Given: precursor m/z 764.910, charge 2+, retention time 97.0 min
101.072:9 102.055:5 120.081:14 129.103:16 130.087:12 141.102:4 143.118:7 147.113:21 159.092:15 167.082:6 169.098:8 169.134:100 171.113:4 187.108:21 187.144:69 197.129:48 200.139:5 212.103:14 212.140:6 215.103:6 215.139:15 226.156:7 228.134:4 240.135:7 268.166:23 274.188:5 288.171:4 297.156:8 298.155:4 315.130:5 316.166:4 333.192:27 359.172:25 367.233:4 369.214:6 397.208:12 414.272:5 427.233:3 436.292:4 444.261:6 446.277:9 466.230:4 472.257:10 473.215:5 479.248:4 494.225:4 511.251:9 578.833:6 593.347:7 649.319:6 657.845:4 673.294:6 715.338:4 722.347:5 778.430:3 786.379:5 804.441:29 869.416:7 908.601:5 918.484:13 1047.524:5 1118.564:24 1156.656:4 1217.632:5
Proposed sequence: TIPVAENPNFIWK, probability 0.99
Mods: none
Chemical formula: C73H109N17O19
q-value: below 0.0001
Protein: Guanylyl cyclase C (Gucy2c, Q3UWA6)
Protein positions: 404-416
Stretches of unproven order: T1-I2, P8-N9
Fragment assignments: 147.113 is y1; 333.192 is y2; 446.277 is y3; 593.347 is y4; 804.441 is y6; 918.484 is y7; 1047.524 is y8; 1118.564 is y9; 1217.632 is y10; 657.845 is y11^2+; 215.139 is b2; 129.103 is y1-18; 130.087 is y1-17; 316.166 is y2-17; 197.129 is b2-18; 187.144 is a2; 143.118 is int(VA-28); 171.113 is int(VA); 212.103 is int(NP); 268.166 is int(PVA); 315.130 is int(AEN); 359.172 is int(PNF); 397.208 is int(PVAE); 472.257 is int(PNFI); 473.215 is int(NPNF); 511.251 is int(PVAEN); 102.055 is E immonium; 120.081 is F immonium; 159.092 is W immonium

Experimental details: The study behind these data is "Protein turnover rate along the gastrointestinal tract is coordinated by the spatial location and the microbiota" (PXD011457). Taxonomy: Mus musculus. Digest: trypsin. Fragmented by HCD.